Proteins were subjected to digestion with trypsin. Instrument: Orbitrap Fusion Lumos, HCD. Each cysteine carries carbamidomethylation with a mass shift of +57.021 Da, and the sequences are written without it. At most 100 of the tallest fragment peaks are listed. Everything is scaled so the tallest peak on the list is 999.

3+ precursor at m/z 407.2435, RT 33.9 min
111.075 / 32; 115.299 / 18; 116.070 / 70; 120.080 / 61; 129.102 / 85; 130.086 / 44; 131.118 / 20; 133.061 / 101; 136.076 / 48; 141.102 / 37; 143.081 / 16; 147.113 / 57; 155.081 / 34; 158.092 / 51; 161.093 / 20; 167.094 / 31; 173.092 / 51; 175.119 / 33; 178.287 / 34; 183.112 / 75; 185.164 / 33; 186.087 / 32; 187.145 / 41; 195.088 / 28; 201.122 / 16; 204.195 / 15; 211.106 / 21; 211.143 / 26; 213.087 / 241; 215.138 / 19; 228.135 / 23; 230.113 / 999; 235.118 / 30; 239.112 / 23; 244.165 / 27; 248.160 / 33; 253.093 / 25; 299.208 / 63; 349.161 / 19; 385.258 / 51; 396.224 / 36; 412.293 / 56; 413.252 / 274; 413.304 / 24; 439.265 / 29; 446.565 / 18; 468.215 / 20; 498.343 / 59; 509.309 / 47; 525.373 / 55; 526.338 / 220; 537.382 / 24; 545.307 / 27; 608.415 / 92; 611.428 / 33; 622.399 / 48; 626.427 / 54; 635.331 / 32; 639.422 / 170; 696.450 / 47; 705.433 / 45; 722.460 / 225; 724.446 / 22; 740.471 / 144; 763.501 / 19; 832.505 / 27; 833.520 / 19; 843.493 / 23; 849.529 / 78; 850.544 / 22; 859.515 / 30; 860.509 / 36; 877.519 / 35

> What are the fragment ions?
b2 at 230.113, b2-NH3 at 213.087, y1 at 116.070, y4 at 498.343, y3 at 385.258, y7-NH3 at 860.509, y7 at 877.519, y5 at 611.428, y7-H2O at 859.515, y7++ at 439.265

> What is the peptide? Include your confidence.
TQLEHILLRP
Confidence: 0.99

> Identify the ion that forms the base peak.
The ion b2 gives the peak at m/z 230.113; it corresponds to the first 2 residues (TQ), charge 1+.

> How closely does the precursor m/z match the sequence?
The error is +0.2 ppm relative to the theoretical m/z of 407.2434.

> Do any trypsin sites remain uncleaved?
The peptide contains none.